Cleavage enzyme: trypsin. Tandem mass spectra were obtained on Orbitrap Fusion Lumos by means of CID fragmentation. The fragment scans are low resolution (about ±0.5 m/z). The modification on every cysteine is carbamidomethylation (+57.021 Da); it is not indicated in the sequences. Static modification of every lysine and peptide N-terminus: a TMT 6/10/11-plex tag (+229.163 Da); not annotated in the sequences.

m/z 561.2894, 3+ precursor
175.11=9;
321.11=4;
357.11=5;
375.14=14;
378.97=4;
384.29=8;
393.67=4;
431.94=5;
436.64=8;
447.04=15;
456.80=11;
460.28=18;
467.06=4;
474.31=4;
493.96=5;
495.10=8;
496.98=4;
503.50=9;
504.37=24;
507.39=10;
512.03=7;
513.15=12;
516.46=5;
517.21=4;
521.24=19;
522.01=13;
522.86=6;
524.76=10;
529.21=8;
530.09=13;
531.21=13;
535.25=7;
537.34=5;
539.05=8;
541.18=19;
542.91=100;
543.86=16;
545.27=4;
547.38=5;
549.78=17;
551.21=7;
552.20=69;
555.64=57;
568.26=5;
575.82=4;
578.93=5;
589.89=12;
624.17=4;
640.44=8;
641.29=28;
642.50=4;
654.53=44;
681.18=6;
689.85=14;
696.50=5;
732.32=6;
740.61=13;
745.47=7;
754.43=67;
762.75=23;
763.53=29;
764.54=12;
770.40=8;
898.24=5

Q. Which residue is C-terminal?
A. Arginine (R)

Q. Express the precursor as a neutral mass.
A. The expression (m/z − 1.00728) × 3 evaluates to 1680.846 Da.

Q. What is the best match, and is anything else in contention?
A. ARQQAQEHEAER
Confidence in the match: confident
Alternatives: none

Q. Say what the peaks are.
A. y1 = 175.11, y3 = 375.14, b6 2+ = 456.80, b11 3+ = 503.50, y4 = 504.37, b7 2+ = 521.24, prec-H2O 3+ = 555.64, b3-NH3 = 568.26, b8 2+ = 589.89, y5 = 641.29, b9 2+ = 654.53, b10 2+ = 689.85, b11 2+ = 754.43, y6 = 770.40

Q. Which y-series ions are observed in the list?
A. y1, y3, y4, y5 and y6.

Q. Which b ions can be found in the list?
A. b6, b7, b8, b9, b10 and b11.

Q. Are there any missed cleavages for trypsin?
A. 1 in total, after R2.